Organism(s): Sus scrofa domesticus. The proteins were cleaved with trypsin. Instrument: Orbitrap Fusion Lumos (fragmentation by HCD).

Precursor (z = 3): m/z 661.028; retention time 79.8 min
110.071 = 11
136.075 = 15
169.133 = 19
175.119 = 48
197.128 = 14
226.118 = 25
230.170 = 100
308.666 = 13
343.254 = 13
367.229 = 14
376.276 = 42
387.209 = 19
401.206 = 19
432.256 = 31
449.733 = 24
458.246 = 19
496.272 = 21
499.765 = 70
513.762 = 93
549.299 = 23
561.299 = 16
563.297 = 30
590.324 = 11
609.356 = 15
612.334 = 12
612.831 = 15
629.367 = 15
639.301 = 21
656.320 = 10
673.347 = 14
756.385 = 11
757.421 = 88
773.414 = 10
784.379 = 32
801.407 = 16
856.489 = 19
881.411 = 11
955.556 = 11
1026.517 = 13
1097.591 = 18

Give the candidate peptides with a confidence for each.
[+229.1629]-DRDGQPQVVPVEGSLR
Match confidence: high, 99%

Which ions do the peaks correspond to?
175.119 y1 | 432.256 y4 | 561.299 y5 | 757.421 y7 | 856.489 y8 | 955.556 y9 | 308.666 b3^2+ | 673.347 b4 | 801.407 b5 | 401.206 b5^2+ | 449.733 b6^2+ | 1026.517 b7 | 513.762 b7^2+ | 563.297 b8^2+ | 612.831 b9^2+ | 656.320 b4-17 | 784.379 b5-17 | 773.414 a5 | 169.133 internal VP-28 | 197.128 internal VP | 226.118 internal QP | 230.170 whole tag

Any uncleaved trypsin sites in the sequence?
Count: 1. Location: after R2.

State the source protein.
Tenascin XB (TNXB, K7GRK7), residues 1812 to 1827; it is shared, with other genes numbering 4.

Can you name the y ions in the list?
y1, y4, y5, y7, y8 and y9.